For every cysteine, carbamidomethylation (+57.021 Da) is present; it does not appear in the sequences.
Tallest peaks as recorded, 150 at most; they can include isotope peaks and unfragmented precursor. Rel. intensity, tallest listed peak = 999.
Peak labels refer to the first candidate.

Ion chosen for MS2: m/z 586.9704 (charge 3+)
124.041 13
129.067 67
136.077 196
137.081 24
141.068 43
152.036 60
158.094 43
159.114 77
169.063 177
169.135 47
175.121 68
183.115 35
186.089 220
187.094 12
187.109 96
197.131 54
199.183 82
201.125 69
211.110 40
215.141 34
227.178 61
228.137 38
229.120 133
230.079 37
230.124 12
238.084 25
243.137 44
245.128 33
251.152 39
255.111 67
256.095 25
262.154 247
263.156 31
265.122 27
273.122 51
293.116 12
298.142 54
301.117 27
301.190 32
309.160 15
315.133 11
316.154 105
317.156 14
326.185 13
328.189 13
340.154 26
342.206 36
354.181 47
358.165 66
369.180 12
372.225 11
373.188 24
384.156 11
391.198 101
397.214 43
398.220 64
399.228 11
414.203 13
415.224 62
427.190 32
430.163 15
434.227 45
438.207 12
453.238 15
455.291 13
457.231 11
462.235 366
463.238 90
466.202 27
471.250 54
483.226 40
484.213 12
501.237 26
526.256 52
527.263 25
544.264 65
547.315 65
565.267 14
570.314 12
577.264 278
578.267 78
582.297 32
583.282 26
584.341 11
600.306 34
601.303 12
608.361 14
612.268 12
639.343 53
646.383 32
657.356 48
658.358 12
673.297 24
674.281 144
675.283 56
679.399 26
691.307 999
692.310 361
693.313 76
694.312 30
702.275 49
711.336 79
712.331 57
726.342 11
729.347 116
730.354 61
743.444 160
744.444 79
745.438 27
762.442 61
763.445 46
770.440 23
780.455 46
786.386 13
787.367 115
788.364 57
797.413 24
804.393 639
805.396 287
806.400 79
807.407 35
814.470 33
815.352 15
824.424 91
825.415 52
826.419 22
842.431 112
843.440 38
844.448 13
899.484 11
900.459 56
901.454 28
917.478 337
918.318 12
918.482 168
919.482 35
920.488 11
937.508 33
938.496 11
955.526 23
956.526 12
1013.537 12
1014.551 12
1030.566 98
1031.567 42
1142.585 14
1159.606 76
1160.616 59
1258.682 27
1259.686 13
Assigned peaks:
158.09,a2
159.11,SV-CO internal
169.06,b2-NH3
175.12,y1
186.09,b2
187.09,b2 13C
187.11,SV internal
199.18,IL-CO internal
201.13,VE-CO internal
211.11,VE-H2O internal
215.14,EI-CO internal
227.18,IL internal
228.14,LN internal
229.12,VE internal
230.08,ND internal
230.12,VE internal 13C
243.14,EI internal
245.13,a3
255.11,b3-H2O
256.10,b3-NH3
262.15,y2
263.16,y2 13C
273.12,b3
298.14,SVE-H2O internal
301.12,NDA internal
316.15,SVE internal
317.16,SVE internal 13C
328.19,VEV internal
340.15,EVE-H2O internal
342.21,VEI internal
354.18,b4-H2O
358.17,EVE internal
373.19,y3-H2O
391.20,y3
414.20,LNDA internal
415.22,SVEV internal
430.16,NDAE internal
455.29,VEIL internal
457.23,VEVE internal
462.24,y4
463.24,y4 13C
471.25,EVEI internal
483.23,b5-H2O
484.21,b5-NH3
501.24,b5
577.26,y5
578.27,y5 13C
582.30,b6-H2O
583.28,b6-NH3
600.31,b6
673.30,y6-H2O
674.28,y6-NH3
675.28,y6-NH3 13C
691.31,y6
692.31,y6 13C
693.31,y6 13C2
694.31,y6 13C3
711.34,b7-H2O
729.35,b7
730.35,b7 13C
786.39,y7-H2O
787.37,y7-NH3
788.36,y7-NH3 13C
804.39,y7
805.40,y7 13C
806.40,y7 13C2
807.41,y7 13C3
824.42,b8-H2O
825.42,b8-NH3
826.42,b8-NH3 13C
842.43,b8
843.44,b8 13C
844.45,b8 13C2
900.46,y8-NH3
901.45,y8-NH3 13C
917.48,y8
918.48,y8 13C
919.48,y8 13C2
920.49,y8 13C3
937.51,b9-H2O
938.50,b9-NH3
955.53,b9
956.53,b9 13C
1013.54,y9-NH3
1030.57,y9
1031.57,y9 13C
1142.59,y10-NH3
1159.61,y10
1160.62,y10 13C
1258.68,y11
1259.69,y11 13C
Top hit: GQSVEVEILLNDAESR (prob. 0.99)
Modified residues: none; Theoretical neutral mass: 1757.8796 Da; Precursor mass error: +5.6 ppm; Intensity explained: 79%; Cleavages seen: 13 of 15; Source protein: Vacuolar protein sorting-associated protein 26B (VPS26B, Q4G0F5); Location: 7-22; Species: Homo sapiens; Precursor neutral mass: 1757.889 Da

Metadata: Species of origin: Homo sapiens. Fragmentation | HCD.